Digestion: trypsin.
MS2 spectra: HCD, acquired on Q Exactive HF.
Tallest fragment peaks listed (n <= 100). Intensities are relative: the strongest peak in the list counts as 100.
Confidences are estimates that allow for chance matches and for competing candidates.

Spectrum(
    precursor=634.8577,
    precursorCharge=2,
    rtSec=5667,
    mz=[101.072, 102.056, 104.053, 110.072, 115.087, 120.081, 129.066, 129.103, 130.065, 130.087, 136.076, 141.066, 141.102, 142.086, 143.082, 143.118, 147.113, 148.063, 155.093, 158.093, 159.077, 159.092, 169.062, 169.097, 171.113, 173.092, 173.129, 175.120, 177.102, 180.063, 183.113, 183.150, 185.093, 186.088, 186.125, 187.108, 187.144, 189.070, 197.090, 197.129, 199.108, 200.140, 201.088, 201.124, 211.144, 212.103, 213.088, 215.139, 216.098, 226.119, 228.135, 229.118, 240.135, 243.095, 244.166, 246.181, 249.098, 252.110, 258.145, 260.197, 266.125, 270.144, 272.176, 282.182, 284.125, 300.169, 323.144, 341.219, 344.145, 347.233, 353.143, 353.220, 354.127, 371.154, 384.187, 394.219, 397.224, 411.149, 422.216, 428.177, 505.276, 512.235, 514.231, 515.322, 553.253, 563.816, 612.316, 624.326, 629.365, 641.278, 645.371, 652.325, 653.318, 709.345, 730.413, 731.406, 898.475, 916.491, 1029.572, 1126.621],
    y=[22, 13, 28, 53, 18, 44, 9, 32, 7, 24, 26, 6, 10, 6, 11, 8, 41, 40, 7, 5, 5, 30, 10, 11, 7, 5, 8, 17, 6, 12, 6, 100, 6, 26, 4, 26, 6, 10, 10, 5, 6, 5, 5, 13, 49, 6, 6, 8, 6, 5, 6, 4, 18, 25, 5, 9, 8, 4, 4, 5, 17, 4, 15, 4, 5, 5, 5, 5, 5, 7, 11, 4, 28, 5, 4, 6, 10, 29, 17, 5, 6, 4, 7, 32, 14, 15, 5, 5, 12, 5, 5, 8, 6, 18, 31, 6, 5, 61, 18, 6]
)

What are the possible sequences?
AAPLWTNPATVK
Reliability: confident, 99%
Other possibilities: none close

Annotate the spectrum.
916.491 = y8+ | 147.113 = y1+ | 129.103 = y1-H2O+ | 515.322 = y5+ | 730.413 = y7+ | 159.092 = immonium W | 130.087 = y1-NH3+ | 1029.572 = y9+ | 240.135 = b3+ | 115.087 = a2+ | 563.816 = y10++ | 629.365 = y6+ | 143.082 = b2+ | 397.224 = internal PLW | 246.181 = y2+ | 347.233 = y3+ | 1126.621 = y10+ | 898.475 = y8-H2O+ | 612.316 = internal PLWTN | 353.220 = b4+ | 282.182 = internal APL | 384.187 = internal TNPA | 270.144 = internal PAT

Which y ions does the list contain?
y1, y2, y3, y5, y6, y7, y8, y9 and y10.

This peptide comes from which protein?
E3 ubiquitin-protein ligase hecd-1 (hecd-1, V6CLA2, Caenorhabditis elegans), residues 1214 to 1225.

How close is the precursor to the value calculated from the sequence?
The theoretical value, m/z 634.8535, yields a relative error of +6.6 ppm.

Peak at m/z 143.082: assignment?
The identity of the m/z 143.082 peak is b2+: the first 2 residues (AA), charge 1+.